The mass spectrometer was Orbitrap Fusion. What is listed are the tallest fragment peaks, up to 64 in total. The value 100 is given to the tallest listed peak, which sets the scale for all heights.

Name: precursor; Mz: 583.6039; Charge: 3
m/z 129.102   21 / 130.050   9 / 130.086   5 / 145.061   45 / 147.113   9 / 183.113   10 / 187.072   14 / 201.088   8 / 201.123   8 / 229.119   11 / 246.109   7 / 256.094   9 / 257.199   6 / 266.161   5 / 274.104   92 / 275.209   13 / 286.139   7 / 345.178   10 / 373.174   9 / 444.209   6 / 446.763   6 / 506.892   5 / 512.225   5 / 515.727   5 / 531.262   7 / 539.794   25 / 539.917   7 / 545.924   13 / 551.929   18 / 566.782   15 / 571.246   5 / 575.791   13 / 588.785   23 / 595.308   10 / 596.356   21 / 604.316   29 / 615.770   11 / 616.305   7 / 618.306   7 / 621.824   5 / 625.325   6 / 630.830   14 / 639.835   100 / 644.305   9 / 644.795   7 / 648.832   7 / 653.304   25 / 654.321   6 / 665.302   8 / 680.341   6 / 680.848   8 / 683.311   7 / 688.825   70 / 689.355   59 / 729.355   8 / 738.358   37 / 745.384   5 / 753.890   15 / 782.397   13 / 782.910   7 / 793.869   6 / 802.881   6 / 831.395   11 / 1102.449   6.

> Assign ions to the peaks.
147.113: y(1), 275.209: y(2), 596.356: y(5), 588.785: y(10)++, 653.304: y(11)++, 688.825: y(12)++, 738.358: y(13)++, 802.881: y(14)++, 831.395: y(15)++, 145.061: b(2), 274.104: b(3), 373.174: b(4), 444.209: b(5), 129.102: y(1)-H2O, 130.086: y(1)-NH3, 257.199: y(2)-H2O, 446.763: y(8)-H3PO4++, 539.794: y(10)-H3PO4++, 604.316: y(11)-H3PO4++, 644.305: y(11)-H2O++, 644.795: y(11)-NH3++, 639.835: y(12)-H3PO4++, 729.355: y(13)-H2O++, 753.890: y(14)-H3PO4++, 793.869: y(14)-H2O++, 782.397: y(15)-H3PO4++, 256.094: b(3)-H2O, 246.109: a(3), 345.178: a(4), 187.072: internal GE, 201.088: internal AE, 201.123: internal EV-CO, 229.119: internal EV, 266.161: internal HK, 286.139: internal GEV, 782.910: y(15)-H3PO4++ M+1

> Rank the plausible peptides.
SGEVAEGEARS(+79.97)PSHKK
Conf.: 98%
Runners-up: none close

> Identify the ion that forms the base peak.
The peak at m/z 639.835 belongs to y(12)-H3PO4++, i.e. the last 12 residues (AEGEARSPSHKK), charge 2+ after loss of phosphoric acid.